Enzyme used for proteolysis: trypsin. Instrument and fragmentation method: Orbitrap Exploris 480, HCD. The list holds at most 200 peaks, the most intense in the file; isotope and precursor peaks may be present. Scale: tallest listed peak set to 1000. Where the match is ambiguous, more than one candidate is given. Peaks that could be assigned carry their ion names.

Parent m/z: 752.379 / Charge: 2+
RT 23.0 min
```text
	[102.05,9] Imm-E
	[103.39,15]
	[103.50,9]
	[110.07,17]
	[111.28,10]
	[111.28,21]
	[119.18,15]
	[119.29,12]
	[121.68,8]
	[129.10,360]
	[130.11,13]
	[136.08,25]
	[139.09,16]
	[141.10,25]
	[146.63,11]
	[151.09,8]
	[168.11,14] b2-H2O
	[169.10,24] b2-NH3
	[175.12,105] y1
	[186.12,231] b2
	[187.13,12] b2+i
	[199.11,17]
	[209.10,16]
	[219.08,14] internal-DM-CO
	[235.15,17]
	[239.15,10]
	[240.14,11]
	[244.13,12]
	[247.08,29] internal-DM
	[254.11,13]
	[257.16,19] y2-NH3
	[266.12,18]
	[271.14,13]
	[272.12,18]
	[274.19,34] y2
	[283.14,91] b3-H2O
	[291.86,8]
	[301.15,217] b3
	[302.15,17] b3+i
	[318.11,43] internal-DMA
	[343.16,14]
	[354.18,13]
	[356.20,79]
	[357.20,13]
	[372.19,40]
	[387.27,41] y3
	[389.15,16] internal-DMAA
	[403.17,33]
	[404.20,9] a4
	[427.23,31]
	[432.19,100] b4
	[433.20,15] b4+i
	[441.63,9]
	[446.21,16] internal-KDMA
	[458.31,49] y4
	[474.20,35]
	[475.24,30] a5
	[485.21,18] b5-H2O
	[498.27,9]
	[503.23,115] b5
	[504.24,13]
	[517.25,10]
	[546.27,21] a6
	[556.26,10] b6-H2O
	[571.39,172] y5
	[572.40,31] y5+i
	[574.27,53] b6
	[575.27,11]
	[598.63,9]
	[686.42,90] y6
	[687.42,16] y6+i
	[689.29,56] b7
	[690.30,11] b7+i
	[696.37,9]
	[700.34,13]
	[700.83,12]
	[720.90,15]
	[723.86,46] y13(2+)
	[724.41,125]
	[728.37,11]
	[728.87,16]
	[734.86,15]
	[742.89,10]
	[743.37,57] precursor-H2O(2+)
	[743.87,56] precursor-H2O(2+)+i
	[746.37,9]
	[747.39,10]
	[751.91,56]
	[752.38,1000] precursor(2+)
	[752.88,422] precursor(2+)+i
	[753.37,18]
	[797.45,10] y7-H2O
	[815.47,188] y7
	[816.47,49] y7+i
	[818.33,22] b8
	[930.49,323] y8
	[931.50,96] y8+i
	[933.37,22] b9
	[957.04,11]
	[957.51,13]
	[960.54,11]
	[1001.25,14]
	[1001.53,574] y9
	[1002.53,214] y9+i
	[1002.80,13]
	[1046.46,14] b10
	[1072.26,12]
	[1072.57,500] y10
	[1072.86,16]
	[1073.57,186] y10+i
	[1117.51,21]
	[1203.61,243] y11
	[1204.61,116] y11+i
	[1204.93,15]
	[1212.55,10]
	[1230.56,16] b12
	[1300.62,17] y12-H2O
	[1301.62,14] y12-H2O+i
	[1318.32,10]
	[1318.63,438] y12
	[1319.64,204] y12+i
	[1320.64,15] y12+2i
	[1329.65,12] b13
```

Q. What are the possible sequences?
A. GKDMAADEDLALVR [99%]

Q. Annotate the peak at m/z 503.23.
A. Peak at m/z 503.23, assigned b5: the first 5 residues (GKDMA), charge 1+.

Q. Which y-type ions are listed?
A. y1, y2, y3, y4, y5, y6, y7, y8, y9, y10, y11, y12 and y13.

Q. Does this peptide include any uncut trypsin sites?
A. 1, C-terminal to K2.

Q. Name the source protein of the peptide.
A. Methyl-accepting chemotaxis sensory transducer with Cache sensor (SAMN02745219_02457, A0A1M6IZA0, Desulfofundulus thermosubterraneus), residues 128 to 141.